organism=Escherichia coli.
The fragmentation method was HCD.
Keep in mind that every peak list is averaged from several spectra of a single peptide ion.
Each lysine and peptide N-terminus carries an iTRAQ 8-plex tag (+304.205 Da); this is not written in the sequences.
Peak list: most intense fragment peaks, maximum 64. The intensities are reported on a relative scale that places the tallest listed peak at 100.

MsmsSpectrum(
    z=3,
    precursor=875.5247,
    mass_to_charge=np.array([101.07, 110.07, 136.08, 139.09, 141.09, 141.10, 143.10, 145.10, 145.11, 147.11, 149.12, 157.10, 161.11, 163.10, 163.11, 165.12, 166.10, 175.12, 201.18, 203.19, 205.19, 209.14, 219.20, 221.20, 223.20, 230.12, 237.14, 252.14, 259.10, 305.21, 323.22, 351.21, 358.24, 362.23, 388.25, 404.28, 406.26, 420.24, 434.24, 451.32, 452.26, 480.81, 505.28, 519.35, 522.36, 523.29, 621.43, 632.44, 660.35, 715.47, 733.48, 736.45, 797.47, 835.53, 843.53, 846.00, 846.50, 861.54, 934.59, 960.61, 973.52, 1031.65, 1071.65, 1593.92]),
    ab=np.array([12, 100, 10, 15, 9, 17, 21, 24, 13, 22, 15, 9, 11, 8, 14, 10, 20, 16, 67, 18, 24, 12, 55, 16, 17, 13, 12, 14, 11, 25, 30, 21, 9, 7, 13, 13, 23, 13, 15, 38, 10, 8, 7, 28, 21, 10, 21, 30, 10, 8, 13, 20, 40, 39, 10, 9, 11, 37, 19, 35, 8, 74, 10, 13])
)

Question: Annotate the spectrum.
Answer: imm(Q) at 101.07, imm(H) at 110.07, internal GV at 157.10, internal HV-CO at 209.14, internal TQ at 230.12, internal HV at 237.14, internal PPG at 252.14, intact tag at 305.21, internal PPGV at 351.21, b1 at 406.26, y1 at 451.32, internal PPGVT at 452.26, b2 at 519.35, y2 at 522.36, internal PPGVTA at 523.29, y3 at 621.43, b3 at 632.44, b4-H2O at 715.47, b4 at 733.48, y4 at 736.45, y13²⁺ at 797.47, y5 at 835.53, b5-H2O at 843.53, b14²⁺ at 846.00, b14²⁺ isotope at 846.50, b5 at 861.54, y6 at 934.59, b6 at 960.61, b7 at 1031.65, y7 at 1071.65, y13 at 1593.92

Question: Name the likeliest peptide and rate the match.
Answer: TLLTQVAPPGVTAHVVDVAK 99%

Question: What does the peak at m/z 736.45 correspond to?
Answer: m/z 736.45 is y4: the last 4 residues (DVAK), charge 1+.

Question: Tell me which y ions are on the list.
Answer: y1, y2, y3, y4, y5, y6, y7 and y13.